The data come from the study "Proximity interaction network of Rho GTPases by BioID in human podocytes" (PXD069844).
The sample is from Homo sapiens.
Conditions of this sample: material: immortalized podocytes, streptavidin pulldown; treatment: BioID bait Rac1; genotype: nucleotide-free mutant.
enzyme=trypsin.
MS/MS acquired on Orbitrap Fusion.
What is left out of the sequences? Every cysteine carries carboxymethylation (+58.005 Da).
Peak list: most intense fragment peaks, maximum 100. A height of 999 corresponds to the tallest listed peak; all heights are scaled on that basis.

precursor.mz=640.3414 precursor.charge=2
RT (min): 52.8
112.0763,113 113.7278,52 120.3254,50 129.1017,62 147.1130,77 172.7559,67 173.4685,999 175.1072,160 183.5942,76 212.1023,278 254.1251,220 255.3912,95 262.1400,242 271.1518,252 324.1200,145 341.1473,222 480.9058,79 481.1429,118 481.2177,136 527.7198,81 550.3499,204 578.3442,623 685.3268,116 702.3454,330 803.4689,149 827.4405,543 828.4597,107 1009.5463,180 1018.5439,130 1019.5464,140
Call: NRPPLPAGTNS(+27.99)K
Certainty: 40%
Alternative assignments: anything else (60%)
Identified fragments:
- y1, 147.1130
- y2, 262.1400
- y7, 702.3454
- b2, 271.1518
- b5, 578.3442
- b10, 1018.5439
- y1-H2O, 129.1017
- b2-NH3, 254.1251
- a5, 550.3499
- b10 isotope, 1019.5464